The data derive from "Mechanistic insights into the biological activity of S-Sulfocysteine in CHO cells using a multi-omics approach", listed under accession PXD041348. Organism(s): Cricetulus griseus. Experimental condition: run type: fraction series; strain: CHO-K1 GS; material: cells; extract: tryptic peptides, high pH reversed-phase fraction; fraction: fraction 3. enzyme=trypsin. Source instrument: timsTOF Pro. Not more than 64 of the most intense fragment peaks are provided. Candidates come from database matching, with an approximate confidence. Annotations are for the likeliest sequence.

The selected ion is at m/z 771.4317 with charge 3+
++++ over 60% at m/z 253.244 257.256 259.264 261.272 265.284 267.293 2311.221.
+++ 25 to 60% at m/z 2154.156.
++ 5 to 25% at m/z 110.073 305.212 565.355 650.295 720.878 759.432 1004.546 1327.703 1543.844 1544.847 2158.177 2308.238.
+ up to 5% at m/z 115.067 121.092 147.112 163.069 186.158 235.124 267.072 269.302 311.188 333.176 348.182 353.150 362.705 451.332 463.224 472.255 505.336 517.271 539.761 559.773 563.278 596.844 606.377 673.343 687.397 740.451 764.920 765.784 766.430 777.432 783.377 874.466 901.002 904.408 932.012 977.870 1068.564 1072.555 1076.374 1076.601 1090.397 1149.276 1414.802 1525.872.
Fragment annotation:
y2	565.355
y4	759.432
b6	1327.703
b7^2+	720.878
b8^2+	777.432
b10^2+	874.466
imm(H)	110.073
whole tag	305.212
Candidate: [+304.2071]-K[+304.2071]GDEC[+57.0215]ELLGHNK[+304.2071]
Chance of being right: 0.90
Other candidates: none in contention
Modifications: a TMTpro tag on the N-terminus, a TMTpro tag on K1, carbamidomethylation on C5 and a TMTpro tag on K12
Share of listed intensity explained: 8%
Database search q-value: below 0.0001
Order not shown by the fragments: K1-E6, G9-H10, N11-K12